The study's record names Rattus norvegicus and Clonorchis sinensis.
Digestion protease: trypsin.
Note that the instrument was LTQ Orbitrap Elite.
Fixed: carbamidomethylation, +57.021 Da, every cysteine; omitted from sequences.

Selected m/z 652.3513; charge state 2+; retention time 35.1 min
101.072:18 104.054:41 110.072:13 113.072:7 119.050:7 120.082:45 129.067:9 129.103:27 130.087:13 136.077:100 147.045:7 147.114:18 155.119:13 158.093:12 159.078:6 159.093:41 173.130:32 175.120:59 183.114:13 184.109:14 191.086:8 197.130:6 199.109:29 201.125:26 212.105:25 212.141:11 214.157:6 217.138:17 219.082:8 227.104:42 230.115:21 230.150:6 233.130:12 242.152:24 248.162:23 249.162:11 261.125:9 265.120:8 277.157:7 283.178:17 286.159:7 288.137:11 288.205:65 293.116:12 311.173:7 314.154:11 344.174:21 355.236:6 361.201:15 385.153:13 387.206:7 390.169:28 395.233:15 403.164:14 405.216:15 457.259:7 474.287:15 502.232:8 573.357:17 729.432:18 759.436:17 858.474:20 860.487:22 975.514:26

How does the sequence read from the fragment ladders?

The precursor, m/z 652.3513 with charge state 2+, has neutral mass 1302.688 Da.

With water plus a proton (19.018) as the starting point, the y ladder from the C-terminus reads:
y1 175.120: +156.102 = R
y2 361.201: +186.081 = W
y3 474.287: +113.086 = L/I
y4 573.357: +99.070 = V
y5 759.436: +186.079 = W
y6 860.487: +101.051 = T
y7 975.514: +115.027 = D
What is left from the last y ion to MH+: 328.18 = a gap, left open

The b series goes from the N-terminus, and its starting value is a proton (1.007):
b? 129.067: +128.060 = maybe Q, or A + G; order not shown
b? 230.115: +101.048 = T

Across the two ladders, b 230.115 to the complement of y 975.514: 99.07 = V

These singly charged ions give only part of the sequence: [128.060 Da]TVDTWVLWR. Mass does not tell L from I, so L stands for either.

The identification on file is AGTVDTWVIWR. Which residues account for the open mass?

128.060 Da is AG, whose residues add up to 128.059.
Whole peptide: calculated 1302.672 Da, measured 1302.688.

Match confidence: secure, 99%
Annotated peaks: y1+ 175.120, y2+ 361.201, y3+ 474.287, y4+ 573.357, y5+ 759.436, y6+ 860.487, y7+ 975.514, b2+ 129.067, b3+ 230.115, y1-NH3+ 158.093, y2-NH3+ 344.174, y3-NH3+ 457.259, b3-H2O+ 212.105, b4-H2O+ 311.173, a2+ 101.072, internal DTW-H2O 385.153, internal TWV 387.206, internal DTW 403.164, internal VDTW 502.232, Imm-W 159.093